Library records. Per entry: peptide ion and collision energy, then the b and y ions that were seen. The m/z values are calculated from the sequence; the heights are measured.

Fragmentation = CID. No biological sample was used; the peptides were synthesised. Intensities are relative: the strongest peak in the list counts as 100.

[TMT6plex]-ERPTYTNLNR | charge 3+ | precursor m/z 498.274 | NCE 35
175.1190;10 y1
258.1606;13 b2^2+
258.6481;2 y4^2+
289.1619;4 y2
357.2108;3 b4^2+
359.2128;7 b1
390.7036;1 y6^2+
402.2459;10 y3
438.7425;25 b5^2+
441.2274;5 y7^2+
489.7538;26 y8^2+
515.3139;10 b2
516.2889;15 y4
546.2878;53 b7^2+
567.8044;7 y9^2+
602.8298;17 b8^2+
612.3667;6 b3
617.3365;24 y5
659.8513;100 b9^2+
780.3999;10 y6
881.4476;2 y7
978.5003;6 y8
1091.5682;2 b7

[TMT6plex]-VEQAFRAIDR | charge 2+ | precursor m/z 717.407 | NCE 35
329.2386;3 b1
458.2812;10 b2
474.2671;5 y4
480.7769;2 b6^2+
488.7698;3 y8^2+
516.2954;2 b7^2+
572.8375;3 b8^2+
586.3398;3 b3
630.3682;100 y5
657.3769;3 b4
804.4453;3 b5
848.4737;1 y7
960.5464;5 b6
976.5323;2 y8
1031.5835;2 b7
1105.5748;1 y9
1144.6676;2 b8
1259.6946;66 b9

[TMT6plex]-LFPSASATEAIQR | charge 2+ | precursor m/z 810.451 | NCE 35
343.2543;36 b1
416.2616;1 y3
487.2987;16 y4
490.3227;49 b2
565.7936;1 y11^2+
616.3413;2 y5
639.3279;4 y12^2+
674.4075;3 b4
717.3890;5 y6
745.4446;6 b5
788.4261;10 y7
832.4766;3 b6
875.4581;8 y8
903.5137;4 b7
946.4952;4 y9
1004.5614;3 b8
1033.5272;7 y10
1130.5801;100 y11
1133.6040;13 b9
1204.6411;7 b10
1277.6484;39 y12
1317.7252;5 b11
1445.7838;6 b12

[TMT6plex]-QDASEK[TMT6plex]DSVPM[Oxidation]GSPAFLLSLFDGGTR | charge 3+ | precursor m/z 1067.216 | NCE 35
390.2096;36 y4
473.2557;32 b2
505.2365;5 y5
559.3163;9 b6^2+
616.8298;100 b7^2+
652.3049;14 y6
660.3458;50 b8^2+
697.3774;5 y13^2+
709.8800;50 b9^2+
758.4064;9 b10^2+
760.3675;14 b5
765.3890;9 y7
769.4041;14 y15^2+
831.9241;9 b11^2+
852.4210;23 y8
860.4348;14 b12^2+
891.4482;23 y17^2+
903.9509;27 b13^2+
940.9824;5 y18^2+
965.5051;18 y9
987.9958;14 b15^2+
1078.5891;9 y10
1117.6254;9 b6
1174.6140;14 b18^2+
1220.6409;5 y21^2+
1225.6576;9 y11
1232.6523;9 b7
1296.6947;5 y12
1319.6843;9 b8
1328.6781;5 y23^2+
1364.1967;27 y24^2+
1393.7474;36 y13
1405.7197;50 b22^2+
1418.7527;50 b9
1421.7102;9 y25^2+
1480.7794;5 y14
1513.2651;5 b25^2+
1537.8009;9 y15
1719.8624;14 b12
1781.8890;18 y17
1967.9895;9 y19

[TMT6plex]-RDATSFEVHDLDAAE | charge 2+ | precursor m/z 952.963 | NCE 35
386.2713;1 b1
501.2982;5 b2
518.2457;3 y5
568.3009;3 b8^2+
572.3354;1 b3
633.2726;1 y6
636.8303;6 b9^2+
667.2990;1 y12^2+
673.3831;3 b4
694.3438;65 b10^2+
750.8859;13 b11^2+
760.4151;2 b5
770.3315;8 y7
808.3993;100 b12^2+
843.9179;32 b13^2+
869.4000;6 y8
879.4365;44 b14^2+
907.4835;8 b6
998.4425;1 y9
1036.5261;16 b7
1135.5945;16 b8
1232.5430;1 y11
1272.6534;3 b9
1387.6804;5 b10
1404.6278;3 y13

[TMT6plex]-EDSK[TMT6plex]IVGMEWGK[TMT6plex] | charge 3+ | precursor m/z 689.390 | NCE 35
359.2128;9 b1
376.2757;13 y1
433.2972;27 y2
459.7685;32 b4^2+
474.2397;50 b2
516.3105;39 b5^2+
561.2718;4 b3
565.8447;44 b6^2+
594.3555;44 b7^2+
619.3765;51 y3
659.8757;35 b8^2+
724.3970;77 b9^2+
748.4191;22 y4
753.4493;7 y9^2+
796.9654;100 y10^2+
817.4366;23 b10^2+
845.9474;12 b11^2+
854.4788;24 y11^2+
879.4596;11 y5
918.5297;18 b4
936.4811;48 y6
1031.6138;4 b5
1035.5494;21 y7
1130.6821;4 b6
1148.6335;6 y8
1187.7036;2 b7
1447.7867;2 b9

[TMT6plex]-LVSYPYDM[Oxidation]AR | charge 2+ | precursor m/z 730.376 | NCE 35
246.1561;3 y2
343.2543;37 b1
384.6709;1 y6^2+
393.1915;51 y3
442.3227;32 b2
508.2184;2 y4
529.3547;23 b3
559.2527;3 y9^2+
671.2817;4 y5
692.4180;77 b4
768.3345;29 y6
789.4708;1 b5
931.3978;11 y7
952.5341;8 b6
1018.4299;46 y8
1067.5610;100 b7
1117.4983;36 y9
1214.5964;4 b8
1285.6335;9 b9

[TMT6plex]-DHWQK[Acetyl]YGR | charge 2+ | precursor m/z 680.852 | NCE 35
232.1404;2 y2
345.1971;47 b1
395.2037;5 y3
398.7006;3 b4^2+
482.2561;21 b2
483.7534;27 b5^2+
508.7567;7 y7^2+
565.3093;18 y4
593.7958;9 b7^2+
668.3354;9 b3
693.3679;15 y5
796.3940;21 b4
879.4471;34 y6
966.4995;15 b5
1016.5061;100 y7
1129.5629;6 b6
1186.5842;11 b7

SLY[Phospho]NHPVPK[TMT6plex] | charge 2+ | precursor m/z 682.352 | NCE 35
376.2757;9 y1
403.7579;4 y5^2+
444.1530;3 b3
460.7794;5 y6^2+
473.3285;95 y2
494.7180;2 b8^2+
558.1960;5 b4
572.3969;7 y3
582.2943;15 y7^2+
638.8362;8 y8^2+
669.4497;100 y4
695.2549;44 b5
792.3076;4 b6
806.5086;4 y5
891.3760;41 b7
920.5515;1 y6
988.4288;2 b8
1163.5812;2 y7

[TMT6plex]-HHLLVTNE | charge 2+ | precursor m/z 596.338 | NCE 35
262.1034;12 y2
363.1510;35 y3
365.7317;42 b4^2+
367.2291;11 b1
413.2269;1 y7^2+
415.2659;33 b5^2+
462.2195;21 y4
465.7898;27 b6^2+
504.2880;19 b2
522.8112;90 b7^2+
575.3035;87 y5
617.3721;33 b3
688.3876;4 y6
730.4562;52 b4
825.4465;5 y7
829.5246;100 b5
930.5723;10 b6

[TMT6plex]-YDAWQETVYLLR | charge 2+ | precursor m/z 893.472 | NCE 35
393.2336;14 b1
401.2871;3 y3
508.2605;100 b2
511.2875;6 y8^2+
564.3504;11 y4
579.2976;34 b3
604.3271;6 y9^2+
663.4188;9 y5
697.3591;3 y11^2+
764.4665;43 y6
765.3769;46 b4
1021.5677;29 y8
1022.4781;37 b6
1123.5258;17 b7
1207.6470;34 y9
1222.5941;20 b8
1278.6841;97 y10
1385.6575;20 b9
1393.7111;31 y11
1498.7416;11 b10
1611.8257;11 b11

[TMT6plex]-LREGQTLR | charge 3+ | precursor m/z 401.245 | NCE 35
175.1190;73 y1
195.1290;3 y3^2+
250.1813;15 b2^2+
259.1583;7 y4^2+
288.2030;25 y2
314.7026;21 b3^2+
343.2543;34 b1
352.1903;9 y6^2+
389.2507;100 y3
407.2426;9 b5^2+
430.2408;6 y7^2+
457.7665;57 b6^2+
499.3554;10 b2
514.3085;60 b7^2+
517.3093;13 y4
574.3307;19 y5
628.3979;4 b3
685.4194;6 b4
703.3734;6 y6
914.5257;3 b6

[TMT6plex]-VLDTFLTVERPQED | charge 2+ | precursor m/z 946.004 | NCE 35
329.2386;10 b1
442.3227;8 b2
487.2329;1 y8^2+
488.1987;8 y4
557.3496;94 b3
644.2998;14 y5
658.3973;11 b4
702.4084;23 b10^2+
773.3424;9 y6
781.8885;1 y13^2+
805.4657;11 b5
814.9641;100 b12^2+
872.4108;10 y7
879.4854;32 b13^2+
918.5498;23 b6
973.4585;16 y8
1019.5975;6 b7
1086.5426;10 y9
1118.6659;5 b8
1233.6110;8 y10
1247.7085;10 b9
1334.6587;43 y11
1403.8096;4 b10
1449.6857;9 y12
1562.7697;16 y13

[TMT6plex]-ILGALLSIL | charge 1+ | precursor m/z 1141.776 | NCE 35
343.2543;4 b1
456.3383;9 b2
513.3598;13 b3
584.3969;43 b4
697.4810;83 b5
799.5287;3 y8
810.5651;95 b6
897.5970;100 b7
1010.6812;57 b8